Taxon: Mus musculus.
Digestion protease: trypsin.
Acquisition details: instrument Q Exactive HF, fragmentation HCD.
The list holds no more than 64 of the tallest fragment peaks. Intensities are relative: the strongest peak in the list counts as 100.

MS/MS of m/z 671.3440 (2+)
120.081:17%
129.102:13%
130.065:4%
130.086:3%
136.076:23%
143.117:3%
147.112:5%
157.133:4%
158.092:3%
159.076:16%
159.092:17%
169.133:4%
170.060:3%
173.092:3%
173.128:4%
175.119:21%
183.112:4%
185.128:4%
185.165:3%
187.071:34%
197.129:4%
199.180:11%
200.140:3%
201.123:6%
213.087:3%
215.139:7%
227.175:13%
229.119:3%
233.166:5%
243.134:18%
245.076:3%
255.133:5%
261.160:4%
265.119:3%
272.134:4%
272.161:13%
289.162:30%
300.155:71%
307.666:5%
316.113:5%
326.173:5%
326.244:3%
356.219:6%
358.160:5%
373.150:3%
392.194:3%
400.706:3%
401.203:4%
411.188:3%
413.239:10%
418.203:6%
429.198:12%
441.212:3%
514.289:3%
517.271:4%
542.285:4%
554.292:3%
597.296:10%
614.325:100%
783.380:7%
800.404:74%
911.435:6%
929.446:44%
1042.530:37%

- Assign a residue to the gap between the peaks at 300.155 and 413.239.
  Subtraction gives 113.084, which matches the residue mass of leucine or isoleucine (L/I) (113.084).

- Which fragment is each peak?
  y1+ +R at 175.119 | y2+ +N at 289.162 | y3+ +E at 418.203 | y4+ +V at 517.271 | y5+ +P at 614.325 | y5++ at 307.666 | y6+ +W at 800.404 | y6++ at 400.706 | y7+ +E at 929.446 | y8+ +L at 1042.530 | b2+ +DA at 187.071 | b3+ +I at 300.155 | b4+ +L at 413.239 | b5+ +E at 542.285 | y1-NH3+ at 158.092 | y2-NH3+ at 272.134 | y5-NH3+ at 597.296 | y6-NH3+ at 783.380 | y6-NH3++ at 392.194 | y7-H2O+ at 911.435 | a2+ at 159.076 | a3+ at 272.161 | a5+ at 514.289 | int. AI-CO at 157.133 | int. PV-CO at 169.133 | int. AI at 185.128 | int. PV at 197.129 | int. IL-CO at 199.180 | int. VE-CO at 201.123 | int. LE-CO at 215.139 | int. IL at 227.175 | int. VE at 229.119 | int. LE at 243.134 | int. PVE at 326.173 | int. ILE at 356.219 | imm W at 159.092

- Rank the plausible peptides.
  DAILEWPVENR
Confidence: almost certain, 99%